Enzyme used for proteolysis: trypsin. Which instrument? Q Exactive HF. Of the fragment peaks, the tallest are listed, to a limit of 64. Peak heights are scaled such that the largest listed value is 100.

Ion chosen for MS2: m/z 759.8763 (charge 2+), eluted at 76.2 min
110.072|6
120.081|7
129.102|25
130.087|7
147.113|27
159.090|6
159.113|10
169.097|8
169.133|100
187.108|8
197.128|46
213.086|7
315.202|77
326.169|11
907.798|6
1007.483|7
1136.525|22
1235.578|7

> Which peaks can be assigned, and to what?
147.113 -> y1 +K, 315.202 -> y3 +PA, 1007.483 -> y8, 1136.525 -> y9 +E, 187.108 -> b2 +VS, 129.102 -> y1-H2O, 130.087 -> y1-NH3, 169.097 -> b2-H2O, 159.113 -> a2, 169.133 -> int(PV-CO), 197.128 -> int(PV), 326.169 -> int(PVE), 120.081 -> imm(F), 159.090 -> imm(W)

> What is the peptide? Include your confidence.
VSPVETEFWEPAK - firm

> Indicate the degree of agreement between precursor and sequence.
A theoretical m/z of 759.8774 puts the error at -1.4 ppm.

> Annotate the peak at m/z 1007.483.
It is y8 at m/z 1007.483: the last 8 residues (TEFWEPAK), charge 1+.

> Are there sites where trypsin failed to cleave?
No site was missed.

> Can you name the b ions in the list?
b2.